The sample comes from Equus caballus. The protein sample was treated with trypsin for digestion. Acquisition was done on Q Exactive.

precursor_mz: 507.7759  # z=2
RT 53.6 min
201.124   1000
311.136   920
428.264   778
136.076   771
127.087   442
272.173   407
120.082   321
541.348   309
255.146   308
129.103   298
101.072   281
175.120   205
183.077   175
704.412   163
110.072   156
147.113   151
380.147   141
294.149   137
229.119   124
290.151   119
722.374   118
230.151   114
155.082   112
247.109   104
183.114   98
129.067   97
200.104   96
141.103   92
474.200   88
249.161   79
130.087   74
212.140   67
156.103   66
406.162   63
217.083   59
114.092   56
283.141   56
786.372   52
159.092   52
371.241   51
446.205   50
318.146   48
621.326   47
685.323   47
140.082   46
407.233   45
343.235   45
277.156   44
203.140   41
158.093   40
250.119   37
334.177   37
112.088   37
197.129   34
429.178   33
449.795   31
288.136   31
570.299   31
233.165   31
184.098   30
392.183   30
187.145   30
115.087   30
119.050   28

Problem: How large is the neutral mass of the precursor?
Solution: The expression (m/z − 1.00728) × 2 evaluates to 1013.537 Da.

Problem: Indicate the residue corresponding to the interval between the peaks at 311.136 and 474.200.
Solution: Measured gap 163.064 versus residue mass 163.063: a match to tyrosine (Y).

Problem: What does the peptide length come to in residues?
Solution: It has 9 residues.

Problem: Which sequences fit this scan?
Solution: (-17.03)-QAQYLGVPR
Match confidence: 0.99

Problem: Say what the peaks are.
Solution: 311.136 is b3 | 428.264 is y4 | 136.076 is Imm-Y | 272.173 is y2 | 541.348 is y5 | 255.146 is y2-NH3 | 101.072 is Imm-Q | 175.120 is y1 | 183.077 is b2 | 704.412 is y6 | 155.082 is a2 | 200.104 is int. AQ | 474.200 is b4 | 249.161 is int. YL-CO | 283.141 is a3 | 371.241 is y3 | 446.205 is a4 | 277.156 is int. YL | 158.093 is y1-NH3 | 334.177 is int. YLG | 112.088 is Imm-R-NH3 | 197.129 is int. VP

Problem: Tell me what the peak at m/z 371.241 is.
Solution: m/z 371.241 is labelled y3, which refers to the last 3 residues (VPR), charge 1+.

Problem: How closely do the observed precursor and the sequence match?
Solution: Expected m/z 507.7720; deviation +7.7 ppm.

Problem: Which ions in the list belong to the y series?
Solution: y1, y2, y3, y4, y5 and y6.